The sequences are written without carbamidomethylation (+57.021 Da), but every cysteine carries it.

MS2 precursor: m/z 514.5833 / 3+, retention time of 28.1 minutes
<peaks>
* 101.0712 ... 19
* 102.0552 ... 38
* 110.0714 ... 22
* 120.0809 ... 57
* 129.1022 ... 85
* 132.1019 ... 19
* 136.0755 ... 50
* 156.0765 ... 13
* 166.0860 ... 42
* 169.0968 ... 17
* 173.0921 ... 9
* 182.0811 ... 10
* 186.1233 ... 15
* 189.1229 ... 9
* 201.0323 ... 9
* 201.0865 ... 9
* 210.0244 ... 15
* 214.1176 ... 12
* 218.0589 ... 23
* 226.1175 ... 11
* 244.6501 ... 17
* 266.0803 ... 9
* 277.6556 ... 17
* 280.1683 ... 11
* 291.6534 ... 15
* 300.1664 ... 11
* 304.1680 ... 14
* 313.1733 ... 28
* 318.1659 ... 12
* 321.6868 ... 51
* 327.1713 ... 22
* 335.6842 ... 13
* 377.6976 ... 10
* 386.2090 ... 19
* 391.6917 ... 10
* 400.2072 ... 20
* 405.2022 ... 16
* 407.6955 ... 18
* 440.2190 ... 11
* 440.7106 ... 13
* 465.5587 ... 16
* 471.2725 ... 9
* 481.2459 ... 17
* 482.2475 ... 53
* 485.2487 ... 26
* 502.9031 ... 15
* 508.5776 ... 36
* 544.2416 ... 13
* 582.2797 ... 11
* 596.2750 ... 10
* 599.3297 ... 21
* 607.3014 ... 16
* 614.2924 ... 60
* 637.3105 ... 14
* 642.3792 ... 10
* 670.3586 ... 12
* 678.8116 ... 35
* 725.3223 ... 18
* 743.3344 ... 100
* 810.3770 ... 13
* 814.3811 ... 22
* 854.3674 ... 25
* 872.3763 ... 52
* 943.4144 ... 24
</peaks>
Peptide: GKREQAEEERYF - 99%
Modified residues: none; Formula: C66H100N20O23; Share of listed intensity explained: 53%; Backbone bonds with an ion: 8 of 11; Organism: Homo sapiens; Neutral mass: 1540.728 Da; Residues whose order the peaks leave open: G1-K2, R3-Q5
Labelled peaks:
101.0712 → imm Q
102.0552 → imm E
120.0809 → imm F
136.0755 → imm Y
166.0860 → y1
169.0968 → b2-NH3
173.0921 → int AE-CO
186.1233 → b2
201.0865 → int AE
291.6534 → b5-NH3^2
300.1664 → b5^2
327.1713 → b6-NH3^2
335.6842 → b6^2
391.6917 → b7-NH3^2
400.2072 → b7^2
485.2487 → y3
508.5776 → prec-H2O^3
599.3297 → b5
607.3014 → b10^2
614.2924 → y4
670.3586 → b6
678.8116 → y10^2
725.3223 → y5-H2O
743.3344 → y5
854.3674 → y6-H2O
872.3763 → y6
943.4144 → y7

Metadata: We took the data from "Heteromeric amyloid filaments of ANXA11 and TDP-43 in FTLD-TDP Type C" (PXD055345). Material from Homo sapiens was analysed. Digestion enzyme: chymotrypsin. Fragmentation was carried out by HCD, with Q Exactive Plus as the instrument.